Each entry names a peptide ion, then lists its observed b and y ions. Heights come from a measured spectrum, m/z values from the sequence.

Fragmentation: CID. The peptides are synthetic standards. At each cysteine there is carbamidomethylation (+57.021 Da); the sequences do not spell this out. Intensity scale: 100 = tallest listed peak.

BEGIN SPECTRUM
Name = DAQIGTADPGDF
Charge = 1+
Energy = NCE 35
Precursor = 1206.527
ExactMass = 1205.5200
mz  rel. int.  Annotation
428.214  11  b4
435.187  27  y4
485.235  5  b5
550.214  17  y5
586.283  22  b6
621.251  9  y6
657.320  33  b7
722.299  6  y7
772.347  100  b8
779.321  40  y8
869.400  2  b9
892.405  28  y9
926.421  10  b10
1020.463  13  y10
1041.448  29  b11
1091.500  2  y11
END SPECTRUM

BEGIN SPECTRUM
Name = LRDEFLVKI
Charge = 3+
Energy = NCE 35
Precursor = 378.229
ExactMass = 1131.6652
mz  rel. int.  Annotation
132.102  4  y1
180.136  3  y3(2+)
193.113  1  b3(2+)
236.678  29  y4(2+)
257.635  10  b4(2+)
260.197  8  y2
270.192  4  b2
310.213  15  y5(2+)
331.169  38  b5(2+)
359.265  100  y3
385.219  3  b3
387.711  24  b6(2+)
432.247  1  y7(2+)
437.245  4  b7(2+)
472.349  68  y4
501.293  6  b8(2+)
510.298  5  y8(2+)
514.262  20  b4
619.418  4  y5
661.330  32  b5
774.414  2  b6
873.483  3  b7
END SPECTRUM

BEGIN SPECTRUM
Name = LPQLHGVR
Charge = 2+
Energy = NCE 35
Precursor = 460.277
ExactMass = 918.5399
mz  rel. int.  Annotation
175.119  20  y1
211.144  2  b2
234.638  3  y4(2+)
274.187  1  y2
291.180  1  y5(2+)
295.176  2  b5(2+)
331.209  11  y3
339.203  5  b3
355.209  6  y6(2+)
373.221  3  b7(2+)
403.735  100  y7(2+)
468.268  15  y4
581.352  12  y5
589.346  11  b5
646.367  2  b6
709.410  14  y6
745.436  5  b7
806.463  3  y7
END SPECTRUM